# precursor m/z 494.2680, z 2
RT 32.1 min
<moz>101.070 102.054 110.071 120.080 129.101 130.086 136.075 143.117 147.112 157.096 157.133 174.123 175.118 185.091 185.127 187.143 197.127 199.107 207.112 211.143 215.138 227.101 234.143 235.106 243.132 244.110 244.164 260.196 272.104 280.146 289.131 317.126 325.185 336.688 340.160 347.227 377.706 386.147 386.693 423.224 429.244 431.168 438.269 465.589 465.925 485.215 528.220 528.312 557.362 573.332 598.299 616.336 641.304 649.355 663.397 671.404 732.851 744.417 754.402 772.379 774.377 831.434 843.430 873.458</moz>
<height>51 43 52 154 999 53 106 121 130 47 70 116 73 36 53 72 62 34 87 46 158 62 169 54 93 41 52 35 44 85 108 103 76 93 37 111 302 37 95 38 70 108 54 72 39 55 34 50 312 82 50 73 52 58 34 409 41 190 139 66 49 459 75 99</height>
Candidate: [+57.0215]-VC[+57.0215]NPIISK
How sure: probable
Next best: -
Modifications: carbamidomethylation on the N-terminus and carbamidomethylation on C2
Chemical formula: C42H74N12O13S
Calculated monoisotopic mass: 986.5219 Da
Mass error: -0.5 ppm
Matched intensity: 48%
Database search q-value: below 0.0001
Measured neutral mass: 986.521 Da
Order not shown by the fragments: none
Peaks accounted for:
147.11 → y1
234.14 → y2
347.23 → y3
557.36 → y5
671.40 → y6
831.43 → y7
157.10 → b1
317.13 → b2
431.17 → b3
528.22 → b4
641.30 → b5
130.09 → y1-17
129.10 → a1
289.13 → a2
211.14 → internal-PI
325.19 → internal-NPI
438.27 → internal-NPII
485.22 → internal-C[+57.0215]NPI

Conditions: Organism of origin: Homo sapiens. Digestion of the proteins employed trypsin. Fragmentation was carried out by HCD, with Orbitrap Fusion Lumos as the instrument.